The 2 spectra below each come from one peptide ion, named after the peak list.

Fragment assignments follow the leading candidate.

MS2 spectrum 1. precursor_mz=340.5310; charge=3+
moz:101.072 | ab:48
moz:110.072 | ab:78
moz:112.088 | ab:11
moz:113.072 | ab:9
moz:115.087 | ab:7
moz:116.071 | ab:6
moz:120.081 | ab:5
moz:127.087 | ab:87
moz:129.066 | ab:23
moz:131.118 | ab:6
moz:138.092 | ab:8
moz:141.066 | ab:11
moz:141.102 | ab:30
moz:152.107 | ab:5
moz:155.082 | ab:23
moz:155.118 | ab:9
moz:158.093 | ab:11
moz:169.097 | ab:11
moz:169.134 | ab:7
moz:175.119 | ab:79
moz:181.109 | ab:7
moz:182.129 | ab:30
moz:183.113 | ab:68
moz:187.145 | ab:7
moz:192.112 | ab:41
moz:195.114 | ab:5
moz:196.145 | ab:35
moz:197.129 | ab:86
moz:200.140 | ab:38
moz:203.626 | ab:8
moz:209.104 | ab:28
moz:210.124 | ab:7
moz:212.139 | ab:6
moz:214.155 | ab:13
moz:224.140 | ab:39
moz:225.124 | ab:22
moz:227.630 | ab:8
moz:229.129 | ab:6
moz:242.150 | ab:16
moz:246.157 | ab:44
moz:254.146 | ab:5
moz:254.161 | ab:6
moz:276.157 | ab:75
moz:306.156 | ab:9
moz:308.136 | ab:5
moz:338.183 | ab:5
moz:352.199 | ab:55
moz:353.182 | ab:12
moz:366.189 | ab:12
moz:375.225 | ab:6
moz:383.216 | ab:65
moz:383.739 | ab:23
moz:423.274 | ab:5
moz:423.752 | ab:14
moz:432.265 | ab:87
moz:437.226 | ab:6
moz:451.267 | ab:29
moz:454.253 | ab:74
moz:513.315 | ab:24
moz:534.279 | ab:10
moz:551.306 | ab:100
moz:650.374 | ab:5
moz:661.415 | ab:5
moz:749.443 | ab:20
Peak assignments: 101.072 a1+ | 110.072 Imm-H | 112.088 Imm-R-NH3 | 141.102 int. PA-CO | 158.093 y1-NH3+ | 169.097 int. PA | 169.134 int. VP-CO | 175.119 y1+ | 181.109 int. AH-CO | 192.112 y3++ | 197.129 int. VP | 209.104 int. AH | 214.155 a2+ | 224.140 b2-H2O+ | 225.124 b2-NH3+ | 227.630 y4++ | 229.129 y2-NH3+ | 242.150 b2+ | 246.157 y2+ | 276.157 y5++ | 306.156 int. PAH | 352.199 b3-H2O+ | 353.182 b3-NH3+ | 366.189 y3-NH3+ | 383.216 y3+ | 437.226 y4-NH3+ | 451.267 b4-H2O+ | 454.253 y4+ | 534.279 y5-NH3+ | 551.306 y5+ | 650.374 y6+
Peptide call: QLQVPAHAR
Estimated probability: 99%
Precursor mass error: +3.9 ppm

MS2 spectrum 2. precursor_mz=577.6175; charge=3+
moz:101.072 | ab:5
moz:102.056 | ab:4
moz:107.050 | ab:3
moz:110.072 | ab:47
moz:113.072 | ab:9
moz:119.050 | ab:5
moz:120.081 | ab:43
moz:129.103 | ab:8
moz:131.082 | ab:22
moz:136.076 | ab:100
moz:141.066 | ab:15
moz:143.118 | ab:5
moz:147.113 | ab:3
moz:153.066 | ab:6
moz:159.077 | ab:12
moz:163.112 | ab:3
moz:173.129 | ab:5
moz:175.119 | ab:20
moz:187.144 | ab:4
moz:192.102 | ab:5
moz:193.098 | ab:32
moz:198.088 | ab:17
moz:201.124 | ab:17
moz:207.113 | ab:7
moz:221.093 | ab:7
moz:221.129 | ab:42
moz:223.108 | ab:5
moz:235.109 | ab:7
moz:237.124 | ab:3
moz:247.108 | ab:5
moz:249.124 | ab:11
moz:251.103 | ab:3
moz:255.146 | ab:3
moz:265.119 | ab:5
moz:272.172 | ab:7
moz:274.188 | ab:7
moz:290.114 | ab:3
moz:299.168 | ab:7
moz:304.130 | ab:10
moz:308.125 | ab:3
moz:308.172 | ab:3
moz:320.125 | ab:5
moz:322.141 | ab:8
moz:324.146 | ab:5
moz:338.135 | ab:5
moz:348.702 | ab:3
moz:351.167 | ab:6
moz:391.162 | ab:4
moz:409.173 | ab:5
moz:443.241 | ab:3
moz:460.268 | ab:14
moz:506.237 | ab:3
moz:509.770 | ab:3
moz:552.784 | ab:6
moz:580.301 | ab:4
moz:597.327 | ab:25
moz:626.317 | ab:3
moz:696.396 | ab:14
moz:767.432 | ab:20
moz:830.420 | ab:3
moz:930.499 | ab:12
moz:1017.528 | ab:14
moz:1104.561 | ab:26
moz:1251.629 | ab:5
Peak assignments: 110.072 Imm-H | 120.081 Imm-F | 131.082 a2+ | 136.076 Imm-Y | 141.066 b2-H2O+ | 159.077 b2+ | 175.119 y1+ | 193.098 int. GY-CO | 198.088 b3-H2O+ | 207.113 int. FS-CO | 221.093 int. GY | 221.129 int. TF-CO | 223.108 int. SY-CO | 235.109 int. FS | 237.124 int. YT-CO | 247.108 int. YT-H2O | 249.124 int. TF | 251.103 int. SY | 265.119 int. YT | 274.188 y2+ | 290.114 int. SGY-H2O | 299.168 y4++ | 304.130 int. GYT-H2O | 308.125 int. SGY | 308.172 int. AVH | 320.125 int. SSY-H2O | 322.141 int. GYT | 324.146 int. HW | 338.135 int. SSY | 348.702 y5++ | 409.173 int. SGYT | 443.241 y3-NH3+ | 460.268 y3+ | 552.784 y9++ | 580.301 y4-NH3+ | 597.327 y4+ | 626.317 y10++ | 696.396 y5+ | 767.432 y6+ | 930.499 y7+ | 1017.528 y8+ | 1104.561 y9+ | 1251.629 y10+
Peptide call: ASGYTFSSYAVHWVR
Estimated probability: 99%
Precursor mass error: +5.4 ppm

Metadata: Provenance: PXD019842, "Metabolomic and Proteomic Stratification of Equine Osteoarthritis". Material from Equus caballus was analysed. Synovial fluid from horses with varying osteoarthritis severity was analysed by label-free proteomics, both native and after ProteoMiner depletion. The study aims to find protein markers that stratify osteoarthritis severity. The sample: material: synovial fluid; extract: native (no depletion). Protein digestion was performed with trypsin. Acquisition instrument: Q Exactive.